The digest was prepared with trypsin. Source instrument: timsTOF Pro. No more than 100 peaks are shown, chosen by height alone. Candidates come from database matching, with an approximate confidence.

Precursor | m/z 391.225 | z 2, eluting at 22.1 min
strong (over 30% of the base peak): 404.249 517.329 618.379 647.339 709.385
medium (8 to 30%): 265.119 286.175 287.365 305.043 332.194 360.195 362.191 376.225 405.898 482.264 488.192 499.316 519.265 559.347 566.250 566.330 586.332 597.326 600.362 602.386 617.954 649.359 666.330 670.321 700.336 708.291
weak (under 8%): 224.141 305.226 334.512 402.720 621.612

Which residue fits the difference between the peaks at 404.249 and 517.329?
The residue matching the gap of 113.080 is leucine or isoleucine (L/I), residue mass 113.084.

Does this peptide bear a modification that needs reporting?
No, nothing to report.

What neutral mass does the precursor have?
The expression (m/z − 1.00728) × 2 evaluates to 780.435 Da.

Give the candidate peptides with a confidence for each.
#1 YTLAVSK [strong]

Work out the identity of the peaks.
[(265.119, "b2"), (286.175, "int TLA"), (360.195, "b3-18"), (404.249, "y4"), (499.316, "y5-18"), (517.329, "y5"), (600.362, "y6-18"), (618.379, "y6")]

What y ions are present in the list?
y4, y5 and y6.

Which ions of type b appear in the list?
b2.